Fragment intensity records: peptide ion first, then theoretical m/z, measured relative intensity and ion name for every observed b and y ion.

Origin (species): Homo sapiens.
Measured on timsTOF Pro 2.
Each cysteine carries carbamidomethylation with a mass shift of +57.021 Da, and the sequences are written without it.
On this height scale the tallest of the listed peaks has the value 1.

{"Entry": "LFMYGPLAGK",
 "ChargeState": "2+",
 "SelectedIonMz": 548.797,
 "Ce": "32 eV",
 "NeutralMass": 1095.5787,
 "mass_to_charge": [261.160,275.171,485.308,542.330,555.264,705.393,836.433,983.502],
 "rel": [0.384,0.321,0.481,0.392,0.582,0.336,1.000,0.160],
 "annotation": ["b2","y3","y5","y6","b4","y7","y8","y9"]}

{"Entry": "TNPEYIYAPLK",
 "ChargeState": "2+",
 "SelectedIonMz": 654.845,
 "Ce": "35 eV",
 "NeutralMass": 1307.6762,
 "mass_to_charge": [216.098,260.197,313.151,357.250,428.287,442.193,591.350,605.257,704.434,867.497,952.441,996.540,1093.593],
 "rel": [0.209,0.231,0.283,1.000,0.465,0.190,0.370,0.230,0.587,0.517,0.047,0.335,0.763],
 "annotation": ["b2","y2","b3","y3","y4","b4","y5","b5","y6","y7","b8","y8","y9"]}

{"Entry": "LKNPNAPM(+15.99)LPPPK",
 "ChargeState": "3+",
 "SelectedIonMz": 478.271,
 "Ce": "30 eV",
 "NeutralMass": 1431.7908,
 "mass_to_charge": [219.639,244.166,341.218,356.229,398.225,438.271,453.282,539.292,551.355,567.325,638.362,660.361,698.391,735.415,795.443,866.480,882.450,980.523,995.534,1191.619],
 "rel": [0.238,0.270,0.584,0.358,0.308,1.000,0.220,0.217,0.122,0.114,0.303,0.175,0.177,0.036,0.419,0.103,0.106,0.124,0.116,0.180],
 "annotation": ["y4++","y2","y3","b3","y7++","y4","b4","y10++","y5","b5","b6","y12++","y6","b7","y7","y8","b8","y9","b9","y11"]}

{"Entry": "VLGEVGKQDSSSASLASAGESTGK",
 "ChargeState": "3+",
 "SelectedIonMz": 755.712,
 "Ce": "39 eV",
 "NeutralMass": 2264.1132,
 "mass_to_charge": [270.181,392.214,399.224,498.292,555.314,578.278,629.817,649.315,673.333,736.347,807.384,920.468,926.494,1007.500,1026.988,1031.500,1078.537,1100.558,1165.570,1345.659],
 "rel": [0.533,0.579,0.741,0.903,0.594,1.000,0.822,0.964,0.589,0.427,0.675,0.523,0.599,0.127,0.756,0.675,0.421,0.650,0.599,0.548],
 "annotation": ["b3","y4","b4","b5","b6","y6","b13++","y7","b14++","y8","y9","y10","b9","y11","y22++","b22++","y12","b11","y13","b14"]}